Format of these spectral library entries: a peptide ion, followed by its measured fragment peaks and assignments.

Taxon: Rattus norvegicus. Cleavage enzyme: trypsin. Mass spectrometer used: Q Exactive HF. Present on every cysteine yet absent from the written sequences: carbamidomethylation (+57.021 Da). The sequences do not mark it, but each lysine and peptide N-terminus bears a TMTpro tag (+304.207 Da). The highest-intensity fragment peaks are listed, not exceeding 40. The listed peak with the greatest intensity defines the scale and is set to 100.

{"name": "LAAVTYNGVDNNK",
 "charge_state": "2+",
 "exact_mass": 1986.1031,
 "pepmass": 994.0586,
 "peak_list": {"138.05": 15, "204.09": 7, "230.17": 13, "233.18": 10, "305.21": [24, "intact tag"], "323.22": 6, "388.29": 10, "390.30": [15, "a1"], "418.30": [42, "b1"], "451.32": [22, "y1"], "489.34": [34, "b2"], "560.37": [46, "b3"], "565.36": [12, "y2"], "659.44": [43, "b4"], "679.41": [33, "y3"], "742.48": [7, "b5-H2O"], "760.49": [25, "b5"], "794.43": [25, "y4"], "905.54": [8, "b6-H2O"], "923.55": [9, "b6"], "950.52": [21, "y6"], "985.56": 7, "1037.60": [12, "b7"], "1064.56": [19, "y7"], "1094.62": [11, "b8"], "1135.48": 7, "1193.69": [8, "b9"], "1227.63": [15, "y8"], "1308.71": [13, "b10"], "1311.66": [8, "y9-NH3"], "1328.68": [25, "y9"], "1427.75": [9, "y10"], "1498.78": [7, "y11"], "1569.82": [12, "y12"], "1809.95": 11, "1812.96": 16, "1826.98": 48, "1830.99": 33, "1970.08": 17, "1987.11": [100, "precursor"]}}
Posterior probability: 99%

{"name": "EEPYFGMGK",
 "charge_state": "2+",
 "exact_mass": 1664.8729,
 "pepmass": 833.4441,
 "peak_list": {"110.07": 8, "138.05": 5, "175.12": 5, "230.17": 16, "232.18": 7, "233.18": 10, "276.17": 12, "305.21": [14, "intact tag"], "323.23": 17, "406.26": [6, "a1"], "434.26": [25, "b1"], "451.32": [15, "y1"], "508.34": [19, "y2"], "535.30": [11, "a2"], "563.30": [38, "b2"], "639.38": [7, "y3"], "647.35": 15, "660.35": [5, "b3"], "672.33": 5, "696.40": [29, "y4"], "795.42": [10, "a4"], "823.42": [16, "b4"], "843.47": [21, "y5"], "942.50": 6, "943.45": 8, "946.46": 9, "970.48": [16, "b5"], "1006.53": [5, "y6"], "1027.51": [11, "b6"], "1103.59": [46, "y7"], "1158.55": [10, "b7"], "1232.63": [8, "y8"], "1361.67": 5, "1433.71": 6, "1487.72": 6, "1490.74": 7, "1490.83": 10, "1504.74": 71, "1508.75": 70, "1665.88": [100, "precursor"]}}
Posterior probability: 99%